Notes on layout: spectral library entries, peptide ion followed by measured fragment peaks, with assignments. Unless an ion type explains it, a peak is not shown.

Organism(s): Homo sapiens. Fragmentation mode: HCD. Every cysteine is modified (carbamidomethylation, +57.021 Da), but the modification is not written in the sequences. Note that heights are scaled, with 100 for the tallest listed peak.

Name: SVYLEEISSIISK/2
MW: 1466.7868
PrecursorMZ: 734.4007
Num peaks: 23
129.102 13 y1-H2O
136.075 100 immonium Y
147.113 10 y1
159.112 60 a2
187.107 39 b2
201.122 6 int. IS
234.144 25 y2
249.159 38 int. YL-CO
259.092 5 int. EE
277.153 18 int. YL
347.225 13 y3
350.170 44 b3
372.175 6 int. LEE
406.198 9 int. YLE
460.310 4 y4
463.254 5 b4
547.344 11 y5
634.377 28 y6
747.459 15 y7
876.500 35 y8
987.526 5 y9-H2O
1005.544 60 y9
1118.631 23 y10
Estimated confidence: confident

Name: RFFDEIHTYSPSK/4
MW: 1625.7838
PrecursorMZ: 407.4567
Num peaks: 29
110.072 31 immonium H
120.082 100 immonium F
129.103 45 y1-H2O
130.087 17 y1-NH3
136.077 18 immonium Y
147.114 25 y1
166.104 7 y3++
216.136 6 y2-H2O
234.146 13 y2
245.078 8 int. DE
251.151 9 int. IH
276.184 27 a2
304.179 63 b2
331.199 30 y3
401.203 23 y4-NH3
410.206 12 y7++
418.232 10 y4
423.253 11 a3
451.248 21 b3
457.744 6 y8-H2O++
466.749 7 y8++
514.756 13 b8-H2O++
522.262 9 y9-H2O++
523.762 6 b8++
566.276 18 b4
588.783 9 y10++
682.343 19 y6
695.320 8 b5
819.403 8 y7
Estimated confidence: confident